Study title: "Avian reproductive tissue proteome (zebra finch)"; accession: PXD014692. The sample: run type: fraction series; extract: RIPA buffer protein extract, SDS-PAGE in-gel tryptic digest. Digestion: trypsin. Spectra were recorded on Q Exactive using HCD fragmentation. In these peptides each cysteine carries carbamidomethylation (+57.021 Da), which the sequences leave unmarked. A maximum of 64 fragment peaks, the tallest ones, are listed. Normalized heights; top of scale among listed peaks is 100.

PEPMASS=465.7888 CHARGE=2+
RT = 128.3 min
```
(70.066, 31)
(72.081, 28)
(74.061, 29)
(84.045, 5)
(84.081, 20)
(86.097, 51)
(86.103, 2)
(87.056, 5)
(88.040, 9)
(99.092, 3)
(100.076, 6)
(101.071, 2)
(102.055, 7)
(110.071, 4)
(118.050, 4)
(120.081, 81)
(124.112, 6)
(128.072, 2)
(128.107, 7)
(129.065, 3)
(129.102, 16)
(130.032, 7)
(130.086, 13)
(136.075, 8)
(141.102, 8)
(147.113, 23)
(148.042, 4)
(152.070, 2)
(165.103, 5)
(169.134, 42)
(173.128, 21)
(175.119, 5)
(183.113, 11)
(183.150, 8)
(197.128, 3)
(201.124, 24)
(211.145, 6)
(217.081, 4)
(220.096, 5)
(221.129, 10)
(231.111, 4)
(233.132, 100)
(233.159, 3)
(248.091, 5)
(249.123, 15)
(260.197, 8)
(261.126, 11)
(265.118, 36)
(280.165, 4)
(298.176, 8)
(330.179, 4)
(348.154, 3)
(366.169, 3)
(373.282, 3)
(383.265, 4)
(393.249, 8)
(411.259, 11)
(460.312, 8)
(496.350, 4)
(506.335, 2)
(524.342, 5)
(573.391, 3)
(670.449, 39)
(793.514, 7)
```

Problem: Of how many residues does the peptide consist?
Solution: Peptide length = 8 residues.

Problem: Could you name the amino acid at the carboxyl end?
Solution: The residue is lysine (K).

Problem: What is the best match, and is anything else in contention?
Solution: M[+15.9949]LPLSLLK 0.99

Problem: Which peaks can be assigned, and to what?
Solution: 147.113 -> y1 | 260.197 -> y2 | 373.282 -> y3 | 460.312 -> y4 | 573.391 -> y5 | 670.449 -> y6 | 261.126 -> b2 | 129.102 -> y1-H2O | 130.086 -> y1-NH3 | 383.265 -> y7-H2O++ | 197.128 -> b2-CH4SO | 233.132 -> a2 | 280.165 -> internal PLS-H2O | 298.176 -> internal PLS | 411.259 -> internal LPLS | 524.342 -> internal PLSLL | 70.066 -> Imm-P | 84.081 -> Imm-K-NH3 | 86.097 -> Imm-L/I